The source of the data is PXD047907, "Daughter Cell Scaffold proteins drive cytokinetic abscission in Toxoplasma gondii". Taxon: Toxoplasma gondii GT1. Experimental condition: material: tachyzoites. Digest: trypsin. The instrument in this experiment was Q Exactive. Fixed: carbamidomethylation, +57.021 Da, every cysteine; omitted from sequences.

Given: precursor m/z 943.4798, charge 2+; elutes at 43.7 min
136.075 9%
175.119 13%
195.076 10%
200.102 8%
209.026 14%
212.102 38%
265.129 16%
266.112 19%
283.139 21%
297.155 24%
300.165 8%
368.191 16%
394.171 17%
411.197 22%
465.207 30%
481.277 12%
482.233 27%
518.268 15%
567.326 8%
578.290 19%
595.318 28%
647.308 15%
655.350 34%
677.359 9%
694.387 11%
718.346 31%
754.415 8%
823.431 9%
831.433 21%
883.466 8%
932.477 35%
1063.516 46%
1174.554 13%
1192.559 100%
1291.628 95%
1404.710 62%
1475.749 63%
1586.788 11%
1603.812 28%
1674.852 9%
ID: NPAQALVEMTLAEQQSR
Assignment confidence: high, 99%
Modifications: none
Calculated monoisotopic mass: 1884.9364 Da
Precursor mass error: +4.6 ppm
Share of listed intensity explained: 92%
Taxon: Toxoplasma gondii
Neutral mass: 1884.945 Da
Matched peaks: 1192.559 -> y10, 1291.628 -> y11, 1475.749 -> y13, 1404.710 -> y12, 1063.516 -> y9, 212.102 -> b2, 932.477 -> y8, 718.346 -> y6, 465.207 -> b5-NH3, 595.318 -> b6, 1603.812 -> y14, 482.233 -> b5, 297.155 -> PAQ internal, 411.197 -> b4, 831.433 -> y7, 283.139 -> b3, 266.112 -> b3-NH3, 578.290 -> b6-NH3, 394.171 -> b4-NH3, 265.129 -> b3-H2O, 368.191 -> PAQA internal, 647.308 -> y5, 518.268 -> y4, 175.119 -> y1, 1174.554 -> y10-H2O, 481.277 -> PAQAL internal, 694.387 -> b7, 1586.788 -> y14-NH3, 195.076 -> b2-NH3, 1674.852 -> y15, 823.431 -> b8, 677.359 -> b7-NH3, 567.326 -> a6, 200.102 -> AQ internal